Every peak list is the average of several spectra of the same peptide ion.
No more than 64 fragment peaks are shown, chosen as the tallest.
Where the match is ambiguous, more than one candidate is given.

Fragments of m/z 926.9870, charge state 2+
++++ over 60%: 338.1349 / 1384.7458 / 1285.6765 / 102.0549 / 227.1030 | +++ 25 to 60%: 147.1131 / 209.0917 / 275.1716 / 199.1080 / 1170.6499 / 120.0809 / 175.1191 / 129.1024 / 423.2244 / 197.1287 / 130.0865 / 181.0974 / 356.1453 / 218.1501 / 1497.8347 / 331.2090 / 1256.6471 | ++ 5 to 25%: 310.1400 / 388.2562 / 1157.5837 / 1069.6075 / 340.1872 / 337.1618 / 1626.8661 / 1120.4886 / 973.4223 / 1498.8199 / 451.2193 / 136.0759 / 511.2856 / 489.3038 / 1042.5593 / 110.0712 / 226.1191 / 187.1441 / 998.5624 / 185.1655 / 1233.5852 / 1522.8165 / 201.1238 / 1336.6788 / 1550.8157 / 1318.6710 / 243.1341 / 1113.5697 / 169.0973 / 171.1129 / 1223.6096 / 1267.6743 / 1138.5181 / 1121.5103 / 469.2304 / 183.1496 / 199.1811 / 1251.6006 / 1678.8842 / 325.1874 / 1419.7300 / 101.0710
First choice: EPEIVDTANFLITLGAK plus a sodium ion in place of a proton (+21.982 Da), site not determined
ID confidence: 0.99
Source protein: UDP-N-acetylglucosamine 1-carboxyvinyltransferase (murA, P0A749)
Location: 188-204
Organism: Escherichia coli
Assigned peaks: 102.0549 = a1 | 120.0809 = Imm-F | 129.1024 = y1-H2O | 130.0865 = y1-NH3 | 147.1131 = y1 | 171.1129 = internal LG | 199.1080 = a2 | 201.1238 = y2-NH3 | 209.0917 = b2-H2O | 218.1501 = y2 | 227.1030 = b2 | 243.1341 = internal EI | 275.1716 = y3 | 338.1349 = b3-H2O | 340.1872 = internal PEI | 356.1453 = b3 | 388.2562 = y4 | 451.2193 = b4-H2O | 469.2304 = b4 | 489.3038 = y5 | 973.4223 = b9-H2O | 1120.4886 = b10-H2O | 1121.5103 = b10-H2O isotope | 1233.5852 = b11-H2O | 1267.6743 = y12-H2O | 1285.6765 = y12 | 1384.7458 = y13 | 1497.8347 = y14 | 1498.8199 = y14 isotope | 1626.8661 = y15

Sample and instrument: Organism(s): Escherichia coli. Method used for fragmentation: HCD.